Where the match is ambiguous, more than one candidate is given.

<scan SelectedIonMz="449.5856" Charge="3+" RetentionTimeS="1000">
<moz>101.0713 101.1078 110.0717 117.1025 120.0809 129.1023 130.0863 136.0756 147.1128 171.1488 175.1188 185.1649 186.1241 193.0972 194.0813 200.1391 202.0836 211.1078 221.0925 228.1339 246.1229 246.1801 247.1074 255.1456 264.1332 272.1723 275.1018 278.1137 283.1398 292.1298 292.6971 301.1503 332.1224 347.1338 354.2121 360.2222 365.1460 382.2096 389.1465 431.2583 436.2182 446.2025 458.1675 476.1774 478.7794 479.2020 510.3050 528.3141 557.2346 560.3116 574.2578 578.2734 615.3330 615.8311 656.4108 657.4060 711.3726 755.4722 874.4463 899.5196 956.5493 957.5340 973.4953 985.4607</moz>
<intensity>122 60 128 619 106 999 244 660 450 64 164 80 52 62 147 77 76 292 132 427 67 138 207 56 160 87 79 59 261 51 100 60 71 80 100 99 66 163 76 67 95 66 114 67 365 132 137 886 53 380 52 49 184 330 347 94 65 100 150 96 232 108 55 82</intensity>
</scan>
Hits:
1. VQYGGSVKPANVK (99%)
Modifications: none
Chemical formula: C60H99N17O18
Precursor error: -0.3 ppm
Matched intensity: 68%
Bonds covered: 10 of 12
Protein: Triosephosphate isomerase (tpiA, E6MEK9)
Peak labels: {"101.0713": "imm(Q)", "101.1078": "imm(K)", "129.1023": "y1-H2O", "130.0863": "y1-NH3", "136.0756": "imm(Y)", "147.1128": "y1", "193.0972": "internal-YG-CO", "200.1391": "a2", "202.0836": "internal-GGS", "211.1078": "b2-NH3", "221.0925": "internal-YG", "228.1339": "b2", "246.1801": "y2", "264.1332": "internal-QY-CO", "278.1137": "internal-YGG", "283.1398": "internal-PAN", "292.1298": "internal-QY", "301.1503": "internal-GGSV", "360.2222": "y3", "365.1460": "internal-YGGS", "382.2096": "internal-PANV", "431.2583": "y4", "478.7794": "y10(2+)", "528.3141": "y5", "560.3116": "y11(2+)", "574.2578": "b6-H2O", "615.3330": "y12-H2O(2+)", "615.8311": "y12-NH3(2+)", "656.4108": "y6", "755.4722": "y7", "899.5196": "y9", "956.5493": "y10"}

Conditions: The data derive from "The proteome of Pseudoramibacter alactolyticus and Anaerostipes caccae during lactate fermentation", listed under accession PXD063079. Species in the dataset: Anaerostipes caccae and Pseudoramibacter alactolyticus. Proteins were digested with trypsin. Fragmentation by HCD; spectra measured on Q Exactive.